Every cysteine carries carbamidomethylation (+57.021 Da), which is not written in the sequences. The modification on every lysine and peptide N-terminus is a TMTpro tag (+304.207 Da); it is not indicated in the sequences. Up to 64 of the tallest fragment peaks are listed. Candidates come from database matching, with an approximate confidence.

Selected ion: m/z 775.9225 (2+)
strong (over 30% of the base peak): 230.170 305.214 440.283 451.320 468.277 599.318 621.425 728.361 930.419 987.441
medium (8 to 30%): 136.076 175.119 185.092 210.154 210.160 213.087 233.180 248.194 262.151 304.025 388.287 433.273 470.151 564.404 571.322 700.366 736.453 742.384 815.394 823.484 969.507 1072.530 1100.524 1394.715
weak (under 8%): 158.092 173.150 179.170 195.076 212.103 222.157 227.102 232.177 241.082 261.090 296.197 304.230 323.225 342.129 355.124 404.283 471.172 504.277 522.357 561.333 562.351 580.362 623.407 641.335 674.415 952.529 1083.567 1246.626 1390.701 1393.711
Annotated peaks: 451.320 [y_1], 468.277 [b_1], 305.214 [intact tag], 621.425 [y_3], 440.283 [a_1], 930.419 [b_5], 728.361 [b_3], 599.318 [b_2], 987.441 [b_6], 823.484 [y_5], 136.076 [imm Y], 700.366 [a_3], 736.453 [y_4], 564.404 [y_2], 1100.524 [b_7], 571.322 [a_2], 1072.530 [a_7], 815.394 [b_4], 1083.567 [y_7], 952.529 [y_6], 261.090 [int. ME]
Likeliest peptide: YMESDGIK
Estimated probability: 0.99
Elemental formula: C56[13C]14H113N11[15N]4O21S
Intensity explained: 60%
Bond coverage: 7 of 7
Organism: Rattus norvegicus
Stretches of unproven order: none

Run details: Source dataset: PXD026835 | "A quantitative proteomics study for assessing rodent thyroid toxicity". Sample: Rattus norvegicus. Recorded for this sample: strain: Wistar (RjHan:WI), male; material: liver; fraction: 2. Digest: trypsin. Setup: Q Exactive HF, HCD.